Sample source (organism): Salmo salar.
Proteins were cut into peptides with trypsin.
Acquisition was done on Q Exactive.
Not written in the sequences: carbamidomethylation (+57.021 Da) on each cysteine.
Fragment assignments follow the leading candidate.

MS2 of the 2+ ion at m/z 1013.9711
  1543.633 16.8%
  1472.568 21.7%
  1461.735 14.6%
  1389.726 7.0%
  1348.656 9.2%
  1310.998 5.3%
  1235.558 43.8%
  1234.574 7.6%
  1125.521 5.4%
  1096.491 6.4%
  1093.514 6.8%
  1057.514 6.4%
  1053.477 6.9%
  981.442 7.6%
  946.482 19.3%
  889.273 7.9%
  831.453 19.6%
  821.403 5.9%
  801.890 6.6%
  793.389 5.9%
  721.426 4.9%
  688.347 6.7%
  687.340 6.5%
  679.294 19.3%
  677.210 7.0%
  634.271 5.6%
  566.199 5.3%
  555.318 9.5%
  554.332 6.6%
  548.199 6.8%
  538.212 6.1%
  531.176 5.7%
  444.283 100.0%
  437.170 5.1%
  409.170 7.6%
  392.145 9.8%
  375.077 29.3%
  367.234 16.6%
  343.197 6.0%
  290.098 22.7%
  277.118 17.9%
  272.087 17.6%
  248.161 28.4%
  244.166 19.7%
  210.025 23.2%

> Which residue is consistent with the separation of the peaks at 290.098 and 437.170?
The separation is 147.072, consistent with phenylalanine (F) at residue mass 147.068.

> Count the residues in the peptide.
Length: 18 residues.

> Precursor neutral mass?
Multiplying (m/z − 1.00728) by 2 gives a neutral mass of 2025.928 Da.

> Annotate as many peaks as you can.
444.283: y4; 1235.558: y11; 248.161: y2; 290.098: b3; 831.453: y8; 946.482: y9; 679.294: b6; 277.118: int. FE; 272.087: b3-H2O; 1461.735: y13; 392.145: int. DFE; 555.318: y5-NH3; 1348.656: y12; 409.170: a4; 548.199: b5-H2O; 554.332: y5-H2O; 1057.514: y10-H2O; 437.170: b4

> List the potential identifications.
SSDFELLCQ[Deamidated]DGTTQPVTK (confidence 98%)